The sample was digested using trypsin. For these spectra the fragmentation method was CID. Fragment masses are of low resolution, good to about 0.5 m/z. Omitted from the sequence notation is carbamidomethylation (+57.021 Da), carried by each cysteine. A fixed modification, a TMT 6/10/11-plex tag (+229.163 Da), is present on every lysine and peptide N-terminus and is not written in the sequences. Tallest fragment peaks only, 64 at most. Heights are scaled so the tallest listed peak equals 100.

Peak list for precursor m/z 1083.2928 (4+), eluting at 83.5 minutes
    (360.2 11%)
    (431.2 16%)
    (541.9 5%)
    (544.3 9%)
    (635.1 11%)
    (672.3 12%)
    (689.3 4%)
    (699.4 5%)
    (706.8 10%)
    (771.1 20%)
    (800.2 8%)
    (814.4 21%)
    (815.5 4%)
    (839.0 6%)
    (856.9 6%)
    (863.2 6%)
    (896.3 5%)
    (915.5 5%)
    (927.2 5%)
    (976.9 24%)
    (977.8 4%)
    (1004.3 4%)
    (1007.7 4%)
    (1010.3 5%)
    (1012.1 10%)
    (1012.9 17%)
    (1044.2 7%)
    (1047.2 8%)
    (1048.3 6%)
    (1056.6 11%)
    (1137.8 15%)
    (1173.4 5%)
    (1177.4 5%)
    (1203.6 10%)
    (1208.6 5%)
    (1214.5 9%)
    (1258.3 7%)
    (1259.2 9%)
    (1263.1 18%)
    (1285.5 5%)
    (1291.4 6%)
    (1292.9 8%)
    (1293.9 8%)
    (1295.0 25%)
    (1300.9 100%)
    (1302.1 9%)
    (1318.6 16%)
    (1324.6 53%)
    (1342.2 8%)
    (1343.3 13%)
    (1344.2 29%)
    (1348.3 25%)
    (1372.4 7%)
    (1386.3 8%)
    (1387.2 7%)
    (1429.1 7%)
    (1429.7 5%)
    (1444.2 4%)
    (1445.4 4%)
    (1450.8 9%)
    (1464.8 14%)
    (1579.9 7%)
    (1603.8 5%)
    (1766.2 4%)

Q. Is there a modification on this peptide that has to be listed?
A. No modification to report.

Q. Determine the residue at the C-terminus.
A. R, arginine.

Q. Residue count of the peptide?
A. It contains 40 residues.

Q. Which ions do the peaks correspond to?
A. [(360.2, "y3+"), (431.2, "y4+"), (544.3, "y5+"), (672.3, "y6+"), (1173.4, "y10+"), (699.4, "b4+"), (541.9, "b8++"), (635.1, "b9++"), (706.8, "b11++"), (771.1, "b12++"), (814.4, "b13++"), (976.9, "b16++"), (1012.9, "b17++"), (1137.8, "b19++"), (1372.4, "b26++"), (1300.9, "b36+++"), (1324.6, "b37+++"), (1285.5, "y11-NH3+"), (1450.8, "y29-H2O++"), (1214.5, "b22-H2O++ or b22-NH3++"), (1295.0, "y26-NH3++ or y26-H2O++"), (1343.3, "y27-H2O++ or b25++")]

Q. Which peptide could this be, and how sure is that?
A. {"RLSLPNTAWGSQSPEVASYGGGAAVGLATEDEEQQLAANR": "99%"}

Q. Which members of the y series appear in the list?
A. y3, y4, y5, y6 and y10.